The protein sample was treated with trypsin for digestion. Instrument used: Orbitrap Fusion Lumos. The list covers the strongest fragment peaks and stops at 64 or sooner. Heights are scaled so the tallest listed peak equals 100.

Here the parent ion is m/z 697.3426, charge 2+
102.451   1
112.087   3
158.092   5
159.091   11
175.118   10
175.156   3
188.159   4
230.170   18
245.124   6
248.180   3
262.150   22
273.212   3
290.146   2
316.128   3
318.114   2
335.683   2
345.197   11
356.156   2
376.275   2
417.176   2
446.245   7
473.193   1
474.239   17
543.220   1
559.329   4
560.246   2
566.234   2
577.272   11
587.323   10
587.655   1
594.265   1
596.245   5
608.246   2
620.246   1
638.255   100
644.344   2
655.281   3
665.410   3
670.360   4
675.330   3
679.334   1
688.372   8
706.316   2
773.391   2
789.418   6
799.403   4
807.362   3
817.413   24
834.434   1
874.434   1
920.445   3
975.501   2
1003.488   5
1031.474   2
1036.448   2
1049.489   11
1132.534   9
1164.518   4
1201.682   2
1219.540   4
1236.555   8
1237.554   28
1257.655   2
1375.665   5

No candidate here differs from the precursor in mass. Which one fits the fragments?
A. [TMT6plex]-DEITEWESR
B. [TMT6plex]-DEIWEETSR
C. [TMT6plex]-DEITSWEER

Choose A, [TMT6plex]-DEITEWESR.

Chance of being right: 0.99
Marked peaks:
175.118 y1 +R
262.150 y2 +S
577.272 y4 +WE
706.316 y5 +E
807.362 y6 +T
920.445 y7 +I
1049.489 y8 +E
345.197 b1 +[TMT6plex]-D
474.239 b2 +E
587.323 b3 +I
688.372 b4 +T
817.413 b5 +E
1003.488 b6 +W
1132.534 b7 +E
158.092 y1-NH3
245.124 y2-NH3
560.246 y4-NH3
1031.474 y8-H2O
670.360 b4-H2O
799.403 b5-H2O
446.245 a2
559.329 a3
789.418 a5
975.501 a6
316.128 int EW
417.176 int TEW
112.087 imm(R-NH3)
159.091 imm(W)
230.170 whole tag